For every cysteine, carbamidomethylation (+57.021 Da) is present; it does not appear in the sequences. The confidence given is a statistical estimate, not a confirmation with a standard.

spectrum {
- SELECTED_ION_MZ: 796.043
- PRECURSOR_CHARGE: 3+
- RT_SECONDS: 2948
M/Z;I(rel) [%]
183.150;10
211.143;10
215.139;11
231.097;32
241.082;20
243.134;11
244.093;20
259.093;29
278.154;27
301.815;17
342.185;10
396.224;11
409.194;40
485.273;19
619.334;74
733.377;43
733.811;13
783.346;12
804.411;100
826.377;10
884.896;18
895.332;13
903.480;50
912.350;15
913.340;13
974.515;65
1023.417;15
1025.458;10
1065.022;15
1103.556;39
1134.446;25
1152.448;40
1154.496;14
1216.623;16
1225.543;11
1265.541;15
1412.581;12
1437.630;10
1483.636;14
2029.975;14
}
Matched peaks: no assignments
Candidate: unassigned

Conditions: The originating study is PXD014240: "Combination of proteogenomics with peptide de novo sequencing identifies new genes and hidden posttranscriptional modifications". The biological source of the sample is Sordaria macrospora. Sample details: strain: R19027 (wild type); genotype: wild type; genome: PRJNA391581; material: mycelium; time: 7 days; medium: BMM liquid medium; method: trypsin digestion, pH 8. Protein cleavage by trypsin.